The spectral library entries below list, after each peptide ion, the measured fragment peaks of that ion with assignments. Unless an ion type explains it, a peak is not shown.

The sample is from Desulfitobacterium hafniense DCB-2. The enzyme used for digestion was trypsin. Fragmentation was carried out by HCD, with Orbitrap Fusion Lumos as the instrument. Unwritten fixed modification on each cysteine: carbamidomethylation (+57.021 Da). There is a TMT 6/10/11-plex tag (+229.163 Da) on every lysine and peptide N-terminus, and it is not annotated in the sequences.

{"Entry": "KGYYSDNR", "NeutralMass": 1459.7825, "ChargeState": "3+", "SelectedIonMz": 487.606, "data": [[112.088,4,"Imm-R-NH3"],[136.077,12,"Imm-Y"],[158.094,6,"y1-NH3"],[175.121,20,"y1"],[230.172,28,"intact tag"],[272.138,26,"y2-NH3"],[289.165,100,"y2"],[322.732,3,"b2^2"],[404.265,13,"b3^2"],[481.931,3,"p-NH3^3"],[485.796,9,"b4^2"],[491.224,4,"y4"],[529.312,6,"b5^2"],[586.827,41,"b6^2"],[587.329,44,"b6^2 13C"],[643.847,3,"b7^2"],[654.290,4,"y5"],[874.375,9,"y7"]]}
Assignment confidence: 0.99